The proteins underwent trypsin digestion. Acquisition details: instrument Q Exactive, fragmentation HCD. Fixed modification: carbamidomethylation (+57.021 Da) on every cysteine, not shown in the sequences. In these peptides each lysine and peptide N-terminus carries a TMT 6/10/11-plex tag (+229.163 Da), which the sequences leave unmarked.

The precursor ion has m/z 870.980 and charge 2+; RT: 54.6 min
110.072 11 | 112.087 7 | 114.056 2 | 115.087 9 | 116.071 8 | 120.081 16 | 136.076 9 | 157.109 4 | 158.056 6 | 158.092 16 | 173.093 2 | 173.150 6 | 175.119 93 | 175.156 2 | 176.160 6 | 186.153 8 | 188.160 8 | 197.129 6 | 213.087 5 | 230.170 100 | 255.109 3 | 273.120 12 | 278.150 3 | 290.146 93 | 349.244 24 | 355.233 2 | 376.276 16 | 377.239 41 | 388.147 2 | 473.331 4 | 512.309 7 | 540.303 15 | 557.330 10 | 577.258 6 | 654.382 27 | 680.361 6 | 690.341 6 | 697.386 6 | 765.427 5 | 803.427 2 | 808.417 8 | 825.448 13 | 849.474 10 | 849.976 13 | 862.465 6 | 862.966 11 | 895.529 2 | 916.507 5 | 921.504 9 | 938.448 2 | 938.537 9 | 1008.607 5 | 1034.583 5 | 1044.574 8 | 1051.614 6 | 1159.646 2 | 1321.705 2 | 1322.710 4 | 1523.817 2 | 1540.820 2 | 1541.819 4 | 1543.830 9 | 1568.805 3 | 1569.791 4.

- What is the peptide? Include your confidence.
  FYR[Deamidated]QLLLTADDR (confidence 90%)

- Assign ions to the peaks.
  230.170 intact tag, 175.119 y1, 290.146 y2, 377.239 b1, 349.244 a1, 120.081 immonium F, 158.092 y1-NH3, 540.303 b2, 825.448 b4, 273.120 y2-NH3, 862.966 precursor-NH3²⁺ iso1, 136.076 immonium Y, 938.537 b5, 921.504 b5-NH3, 1044.574 y9, 808.417 b4-NH3, 512.309 a2, 112.087 immonium R-NH3, 1051.614 b6, 690.341 y6, 680.361 b3-NH3, 862.465 precursor-NH3²⁺, 697.386 b3, 577.258 y5, 1034.583 b6-NH3, 916.507 y8, 157.109 y1-H2O, 173.093 internal-TA, 803.427 y7, 355.233 internal-QLL, 388.147 y3-NH3

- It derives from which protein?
  Fructose-bisphosphate aldolase A (Aldoa, P05064), residues 58 to 69 (shared; other genes: 1).

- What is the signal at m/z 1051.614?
  m/z 1051.614 = b6; the first 6 residues (FYRQLL), charge 1+.

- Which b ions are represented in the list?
  b1, b2, b3, b4, b5 and b6.